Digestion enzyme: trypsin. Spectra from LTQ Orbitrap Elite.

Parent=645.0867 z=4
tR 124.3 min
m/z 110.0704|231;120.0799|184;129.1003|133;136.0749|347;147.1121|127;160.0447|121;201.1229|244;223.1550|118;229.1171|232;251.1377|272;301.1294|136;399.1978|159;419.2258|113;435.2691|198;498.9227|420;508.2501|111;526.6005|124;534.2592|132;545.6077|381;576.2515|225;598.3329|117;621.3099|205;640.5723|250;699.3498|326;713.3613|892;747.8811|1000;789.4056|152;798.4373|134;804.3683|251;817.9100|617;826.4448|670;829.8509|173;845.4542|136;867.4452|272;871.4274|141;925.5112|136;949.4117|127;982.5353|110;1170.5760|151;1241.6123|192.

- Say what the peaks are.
  imm(H): 110.0704
imm(Y): 136.0749
y1: 147.1121
y2-17: 201.1229
a2: 223.1550
internal-DI: 229.1171
y4: 419.2258
b4: 435.2691
y15^3: 498.9227
b5: 598.3329
y12^2: 621.3099
y14^2: 699.3498
b6: 713.3613
y15^2: 747.8811
y16-18^2: 789.4056
y17-18^2: 817.9100
b7: 826.4448
y18-18^2: 867.4452
y8: 871.4274
b8: 925.5112
b9: 982.5353
y11: 1170.5760
y12: 1241.6123

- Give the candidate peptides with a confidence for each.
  {"HLALYDIVGTPGVAADLSHIDSNAK": 0.99}

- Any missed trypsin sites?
  Zero.

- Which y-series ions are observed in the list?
  y1, y4, y8, y11, y12, y14 and y15.

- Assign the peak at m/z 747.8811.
  Ion: y15^2. m/z: 747.8811. Corresponds to the last 15 residues (PGVAADLSHIDSNAK), charge 2+.